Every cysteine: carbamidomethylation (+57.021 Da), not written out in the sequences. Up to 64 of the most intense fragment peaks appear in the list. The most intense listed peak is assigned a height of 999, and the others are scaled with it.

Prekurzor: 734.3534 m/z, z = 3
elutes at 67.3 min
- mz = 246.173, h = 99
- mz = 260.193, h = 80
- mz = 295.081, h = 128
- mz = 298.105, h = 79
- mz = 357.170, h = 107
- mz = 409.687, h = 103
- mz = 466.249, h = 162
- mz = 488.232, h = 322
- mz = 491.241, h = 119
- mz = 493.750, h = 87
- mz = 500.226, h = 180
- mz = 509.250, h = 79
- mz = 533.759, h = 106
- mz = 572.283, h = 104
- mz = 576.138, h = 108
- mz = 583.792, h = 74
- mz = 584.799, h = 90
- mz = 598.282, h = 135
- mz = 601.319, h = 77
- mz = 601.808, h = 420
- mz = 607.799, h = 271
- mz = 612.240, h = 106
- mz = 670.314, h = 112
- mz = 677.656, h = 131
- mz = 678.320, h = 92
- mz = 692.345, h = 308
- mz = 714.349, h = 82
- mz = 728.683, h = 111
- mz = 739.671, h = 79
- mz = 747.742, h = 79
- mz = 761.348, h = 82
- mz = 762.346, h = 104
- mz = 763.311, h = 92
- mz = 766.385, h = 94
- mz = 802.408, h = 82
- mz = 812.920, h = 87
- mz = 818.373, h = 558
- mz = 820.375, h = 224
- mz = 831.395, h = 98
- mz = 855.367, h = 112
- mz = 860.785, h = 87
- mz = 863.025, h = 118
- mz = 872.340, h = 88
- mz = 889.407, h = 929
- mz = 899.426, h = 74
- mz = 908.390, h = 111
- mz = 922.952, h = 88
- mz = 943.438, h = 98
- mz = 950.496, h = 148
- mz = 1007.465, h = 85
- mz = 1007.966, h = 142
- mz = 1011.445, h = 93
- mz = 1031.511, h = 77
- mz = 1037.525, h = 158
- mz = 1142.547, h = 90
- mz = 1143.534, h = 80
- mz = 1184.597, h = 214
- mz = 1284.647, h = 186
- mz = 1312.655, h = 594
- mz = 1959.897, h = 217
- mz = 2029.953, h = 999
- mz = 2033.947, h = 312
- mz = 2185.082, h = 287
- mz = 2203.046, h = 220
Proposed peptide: AVADELHLTSFQAGCLPEDK [confident]
PTMs: only the fixed ones | Precursor error: -3.9 ppm | Intensity explained: 42% | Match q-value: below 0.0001 | Observed mass: 2200.038 Da
Peak labels: {"488.232": "y(4)", "601.319": "y(5) +L", "761.348": "y(6) +C", "818.373": "y(7) +G", "409.687": "y(7)^2", "889.407": "y(8) +A", "922.952": "y(16)^2", "1959.897": "y(17) +D", "677.656": "y(18)^3 +A", "357.170": "b(4)", "950.496": "b(9)", "1037.525": "b(10) +S", "1184.597": "b(11) +F", "1312.655": "b(12) +Q", "692.345": "b(13)^2 +A", "500.226": "y(9)-H2O^2", "1007.465": "y(18)-NH3^2", "583.792": "b(11)-H2O^2", "728.683": "prec-NH3^3", "1007.966": "y(18)-NH3^2 isotope"}

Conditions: The biological source of the sample is Flavobacterium johnsoniae. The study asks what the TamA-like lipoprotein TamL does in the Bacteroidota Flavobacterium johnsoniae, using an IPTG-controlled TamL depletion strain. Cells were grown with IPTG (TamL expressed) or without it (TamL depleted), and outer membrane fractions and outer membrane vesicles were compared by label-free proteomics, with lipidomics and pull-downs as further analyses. Recorded for this sample: medium: CYE medium. Enzymatic digestion was performed using trypsin. Source instrument: timsTOF Pro.